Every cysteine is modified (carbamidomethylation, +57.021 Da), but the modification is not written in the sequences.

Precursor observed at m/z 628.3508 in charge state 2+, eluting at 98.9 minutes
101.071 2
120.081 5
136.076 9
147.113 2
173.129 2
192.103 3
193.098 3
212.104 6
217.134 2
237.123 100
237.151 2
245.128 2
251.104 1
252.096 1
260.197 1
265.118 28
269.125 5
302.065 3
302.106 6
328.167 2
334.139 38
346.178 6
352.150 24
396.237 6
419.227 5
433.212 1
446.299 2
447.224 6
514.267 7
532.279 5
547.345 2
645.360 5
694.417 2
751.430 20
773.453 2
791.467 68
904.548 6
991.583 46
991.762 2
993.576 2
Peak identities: y1 +K 147.113, y2 +L 260.197, y4 +SV 446.299, y5 +T 547.345, y6 +F 694.417, y7 +P 791.467, y7²⁺ 396.237, y8 +L 904.548, y9 +S 991.583, b2 +TY 265.118, b3 +S 352.150, y7-H2O 773.453, b3-H2O 334.139, b4-H2O 447.224, a2 237.123, internal-PF-CO 217.134, internal-PF 245.128, internal-YS 251.104, internal-PFT-H2O 328.167, internal-PFT 346.178, internal-PFTS 433.212, internal-PFTSV 532.279, internal-PFTSVL 645.360, imm. F 120.081, imm. Y 136.076
Best candidate: TYSLPFTSVLK [0.99]
Modifications: none
Matched intensity: 85%
Bond coverage: 8 of 10
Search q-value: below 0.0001

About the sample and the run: Conditions of this sample: organism: Liquorilactobacillus hordei; strain: TMW 1.1822; material: whole culture cells; treatment: none (single culture); time: 10 hour; medium: water kefir medium. Peptides were produced with trypsin as the protease. The mass spectrometer used was Q Exactive HF, with HCD as the fragmentation method.